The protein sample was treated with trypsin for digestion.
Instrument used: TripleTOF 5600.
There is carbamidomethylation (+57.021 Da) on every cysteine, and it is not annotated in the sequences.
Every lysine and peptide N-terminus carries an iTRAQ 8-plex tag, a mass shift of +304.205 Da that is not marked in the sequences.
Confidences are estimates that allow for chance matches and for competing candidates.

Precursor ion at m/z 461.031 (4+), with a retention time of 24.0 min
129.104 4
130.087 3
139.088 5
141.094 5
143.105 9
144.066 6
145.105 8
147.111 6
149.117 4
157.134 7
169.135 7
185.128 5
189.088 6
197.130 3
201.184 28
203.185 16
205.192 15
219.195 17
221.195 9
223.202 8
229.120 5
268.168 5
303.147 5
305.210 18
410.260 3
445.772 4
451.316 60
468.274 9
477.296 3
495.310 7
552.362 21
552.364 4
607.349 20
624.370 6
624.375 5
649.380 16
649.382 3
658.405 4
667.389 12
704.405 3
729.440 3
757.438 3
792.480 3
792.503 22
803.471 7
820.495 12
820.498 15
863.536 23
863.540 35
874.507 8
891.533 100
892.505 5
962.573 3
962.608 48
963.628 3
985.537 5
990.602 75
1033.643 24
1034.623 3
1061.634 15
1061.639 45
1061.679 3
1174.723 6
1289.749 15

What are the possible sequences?
YRPVAVALDTK - 0.99

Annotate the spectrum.
b5+ 891.53; b6+ 990.60; y1+ 451.32; a6+ 962.61; b7+ 1061.64; a7+ 1033.64; a5+ 863.54; a4+ 792.50; b2-NH3+ 607.35; intact tag 305.21; b4+ 820.50; b9+ 1289.75; y3+ 667.39; b1+ 468.27; b5-NH3+ 874.51; internal-AL-CO 157.13; internal-PV-CO 169.14; b4-NH3+ 803.47; b8+ 1174.72; internal-LD 229.12; b2+ 624.38; internal-AL 185.13; y2+ 552.36; y3-H2O+ 649.38; b3-NH3+ 704.41; internal-PV 197.13

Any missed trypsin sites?
The peptide contains none.

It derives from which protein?
Pyruvate kinase PKM (PKM, P11979), residues 105 to 115.

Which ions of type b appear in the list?
b1, b2, b4, b5, b6, b7, b8 and b9.